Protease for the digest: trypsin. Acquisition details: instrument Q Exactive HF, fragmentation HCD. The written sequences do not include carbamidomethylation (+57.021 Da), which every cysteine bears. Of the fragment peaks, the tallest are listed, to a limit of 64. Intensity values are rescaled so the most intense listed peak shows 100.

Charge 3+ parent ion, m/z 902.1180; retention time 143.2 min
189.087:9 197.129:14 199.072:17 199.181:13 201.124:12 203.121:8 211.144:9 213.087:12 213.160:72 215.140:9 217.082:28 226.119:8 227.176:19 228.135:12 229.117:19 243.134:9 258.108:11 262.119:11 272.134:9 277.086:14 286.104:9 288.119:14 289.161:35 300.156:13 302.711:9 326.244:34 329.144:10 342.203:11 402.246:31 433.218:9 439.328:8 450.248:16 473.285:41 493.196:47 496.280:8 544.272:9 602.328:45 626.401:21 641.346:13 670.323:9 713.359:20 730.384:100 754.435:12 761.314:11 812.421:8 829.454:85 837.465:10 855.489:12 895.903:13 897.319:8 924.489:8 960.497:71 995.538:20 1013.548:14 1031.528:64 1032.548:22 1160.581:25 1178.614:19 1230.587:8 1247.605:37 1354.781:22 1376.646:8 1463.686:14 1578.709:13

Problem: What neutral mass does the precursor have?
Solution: The neutral mass is 2703.332 Da, from (m/z − 1.00728) × 3.

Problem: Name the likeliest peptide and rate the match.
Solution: VLILDEATSALDSESEAMVQEALNR, almost certain, 99%

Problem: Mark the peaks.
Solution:
289.161  y2
402.246  y3
473.285  y4
602.328  y5
730.384  y6
829.454  y7
960.497  y8
1031.528  y9
1160.581  y10
1247.605  y11
1376.646  y12
1463.686  y13
1578.709  y14
213.160  b2
326.244  b3
439.328  b4
754.435  b7
855.489  b8
1013.548  b10
272.134  y2-17
713.359  y6-17
812.421  y7-17
1230.587  y11-17
837.465  b8-18
995.538  b10-18
189.087  int. TS
199.072  int. SE-18
199.181  int. LI-28
201.124  int. LD-28
217.082  int. SE
227.176  int. LI
228.135  int. VQ
229.117  int. LD
258.108  int. QE
288.119  int. SEA
300.156  int. ALD
329.144  int. QEA
342.203  int. ILD

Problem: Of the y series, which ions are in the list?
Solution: y2, y3, y4, y5, y6, y7, y8, y9, y10, y11, y12, y13 and y14.